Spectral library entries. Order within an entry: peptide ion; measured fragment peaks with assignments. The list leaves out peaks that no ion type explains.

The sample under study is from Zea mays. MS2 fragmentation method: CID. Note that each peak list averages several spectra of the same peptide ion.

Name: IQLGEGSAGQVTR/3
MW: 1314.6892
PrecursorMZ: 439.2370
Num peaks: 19
175.123 16 y1
242.150 22 b2
276.170 16 y2
357.179 16 internal-LGEG
375.235 100 y3
443.719 16 y9-H2O++
486.259 14 y4-NH3
503.293 24 y4
537.776 15 y11++
541.310 24 b5
543.293 21 y5-NH3
560.321 46 y5
631.350 16 y6
667.343 32 b7-H2O
685.350 16 b7
738.377 16 b8-H2O
756.379 16 b8
775.395 16 y8
961.489 16 y10
Probability correct: 0.99

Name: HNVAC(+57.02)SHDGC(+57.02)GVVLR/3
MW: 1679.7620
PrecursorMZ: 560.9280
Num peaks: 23
252.103 26 b2
351.170 30 b3
387.263 9 y3
422.207 13 b4
461.175 32 b8++
543.350 33 y5
550.261 18 y10++
554.912 31 p-H2O+++
555.245 35 p-NH3+++
598.214 24 b11++
630.275 29 y11++
641.276 13 a6
651.258 19 b6-H2O
665.794 57 y12++
669.269 37 b6
697.280 18 b13++
703.382 21 y6
715.324 74 y13++
760.401 99 y7
772.346 100 y14++
875.426 100 y8
1012.489 21 y9
1099.510 16 y10
Probability correct: 0.99

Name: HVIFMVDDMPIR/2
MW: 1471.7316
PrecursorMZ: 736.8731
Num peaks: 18
209.133 21 a2
237.129 29 b2
332.199 24 b3-H2O
350.213 57 b3
497.278 22 b4
516.289 40 y4
628.321 20 b5
631.315 21 y5
727.379 17 b6
727.859 18 p-H2O++
746.342 24 y6
842.410 15 b7
845.406 39 y7
957.444 17 b8
976.449 42 y8
1123.514 69 y9
1236.599 100 y10
1335.670 15 y11
Probability correct: 0.99

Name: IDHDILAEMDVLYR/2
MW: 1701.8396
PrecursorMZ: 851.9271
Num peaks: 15
481.198 100 b4
566.284 31 a5
594.280 93 b5
665.349 16 y5
707.361 80 b6
737.861 89 y12++
778.389 40 b7
795.371 32 y13++
796.393 39 y6
842.907 38 p-H2O++
843.420 37 p-H2O++ isotope
907.441 33 b8
996.472 53 y8
1020.469 19 b9-H2O
1109.557 63 y9
Probability correct: 0.99